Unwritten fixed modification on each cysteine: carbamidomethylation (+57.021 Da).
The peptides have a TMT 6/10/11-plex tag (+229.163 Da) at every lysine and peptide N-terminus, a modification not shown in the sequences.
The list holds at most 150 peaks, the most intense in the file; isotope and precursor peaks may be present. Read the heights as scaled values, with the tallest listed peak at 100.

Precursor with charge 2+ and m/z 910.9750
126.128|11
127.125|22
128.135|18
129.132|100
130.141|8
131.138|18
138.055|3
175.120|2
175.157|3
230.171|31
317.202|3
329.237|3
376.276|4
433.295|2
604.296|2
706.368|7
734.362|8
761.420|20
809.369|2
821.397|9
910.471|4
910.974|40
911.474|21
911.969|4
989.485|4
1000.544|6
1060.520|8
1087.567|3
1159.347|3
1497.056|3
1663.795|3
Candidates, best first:
* SSSGWSPAAPQCK: 99%
PTMs: only the fixed ones
Calculated mass: 1819.9293 Da
Explained intensity: 92%
Bond coverage: 6 of 12
Taxon: Felis catus
Specificity: one end was not made by the enzyme
Residues whose order the peaks leave open: S2-W5, P7-A8, P10-C12
Matched peaks:
reporter ion 126.128
reporter ion 127.125
reporter ion 128.135
reporter ion 129.132
reporter ion 130.141
reporter ion 131.138
tag ion 230.171
b1 317.202
y1 376.276
a5 706.368
b5 734.362
y4 761.420
b6 821.397
prec++ 910.974
prec++ isotope 911.474
prec++ 2nd isotope 911.969
b8 989.485
y7 1000.544
b9 1060.520
y8 1087.567

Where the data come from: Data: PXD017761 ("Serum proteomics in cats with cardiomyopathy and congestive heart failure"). Species sampled: Felis catus. The sample: material: serum. For digestion, trypsin was used. What were the spectra measured on? Q Exactive.